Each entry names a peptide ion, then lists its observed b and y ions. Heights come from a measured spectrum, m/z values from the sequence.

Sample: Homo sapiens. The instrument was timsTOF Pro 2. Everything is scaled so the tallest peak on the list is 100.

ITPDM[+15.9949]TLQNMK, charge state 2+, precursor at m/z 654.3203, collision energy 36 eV
215.139 100 b2
392.196 28 y3
520.255 40 y4
574.254 52 b5
633.339 54 y5
734.387 69 y6
881.422 36 y7
916.444 44 b8
996.449 39 y8
1093.502 27 y9

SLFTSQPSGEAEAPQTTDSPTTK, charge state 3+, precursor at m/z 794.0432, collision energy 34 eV
446.261 41 y4
449.239 73 b4
533.293 13 y5
536.271 88 b5
538.267 70 y10++
573.786 56 y11++
648.320 23 y6
664.330 83 b6
673.825 65 y13++
738.347 22 y14++
749.368 35 y7
761.383 44 b7
810.373 45 y16++
850.415 48 y8
858.900 100 y17++
978.474 39 y9
1034.479 49 b10
1075.527 56 y10
1090.503 66 y21++
1234.559 13 b12
1275.606 14 y12
1305.596 48 b13

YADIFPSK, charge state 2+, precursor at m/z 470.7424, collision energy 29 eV
235.108 100 b2
331.198 79 y3
350.135 43 b3
478.266 69 y4
591.350 74 y5
706.377 63 y6
777.414 54 y7

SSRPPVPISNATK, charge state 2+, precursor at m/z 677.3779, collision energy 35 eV
248.160 26 y2
319.198 39 y3
331.172 37 b3
520.273 27 y5
624.346 100 b6
730.409 28 y7
834.483 20 b8
921.515 26 b9
1023.583 24 y10
1035.558 41 b10
1207.643 37 b12

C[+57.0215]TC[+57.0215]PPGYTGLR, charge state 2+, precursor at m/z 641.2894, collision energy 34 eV
262.086 7 b2
288.203 27 y2
345.224 20 y3
422.116 33 b3
446.272 24 y4
609.336 23 y5
763.410 24 y7
860.462 100 y8
1020.493 16 y9

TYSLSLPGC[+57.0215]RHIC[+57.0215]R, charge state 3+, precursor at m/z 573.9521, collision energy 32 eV
265.118 14 b2
335.150 15 y2
352.150 17 b3
371.200 18 y5++
465.234 25 b4
568.282 33 b10++
584.795 2 y9++
585.293 13 y4
628.311 31 y10++
684.853 60 y11++
728.369 100 y12++
809.901 17 y13++

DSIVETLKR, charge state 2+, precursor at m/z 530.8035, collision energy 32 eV
303.214 27 y2
316.150 58 b3
415.219 30 b4
416.298 29 y3
517.346 56 y4
544.261 18 b5
645.309 13 b6
646.388 100 y5
745.457 98 y6
758.393 30 b7
858.541 40 y7
886.488 16 b8
945.573 27 y8

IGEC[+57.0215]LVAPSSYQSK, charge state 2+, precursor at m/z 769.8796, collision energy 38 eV
300.155 22 b3
362.203 43 y3
460.186 36 b4
573.270 45 b5
612.299 36 y5
672.339 36 b6
699.331 31 y6
743.376 45 b7
796.384 100 y7
840.428 27 b8
867.421 78 y8
966.489 28 y9
1014.492 16 b10
1079.573 33 y10
1239.604 21 y11

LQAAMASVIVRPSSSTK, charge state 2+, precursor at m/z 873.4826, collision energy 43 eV
242.150 98 b2
313.187 63 b3
384.224 57 b4
515.265 71 b5
586.302 41 b6
606.309 72 y6
673.334 43 b7
762.410 54 y7
772.402 36 b8
861.479 58 y8
974.563 100 y9
1160.663 11 y11
1231.700 39 y12
1362.741 55 y13
1504.815 52 y15

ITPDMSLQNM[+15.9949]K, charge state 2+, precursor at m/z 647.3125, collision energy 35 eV
645.291 100 b6
736.366 78 y6
867.406 47 y7
982.433 65 y8
1079.486 61 y9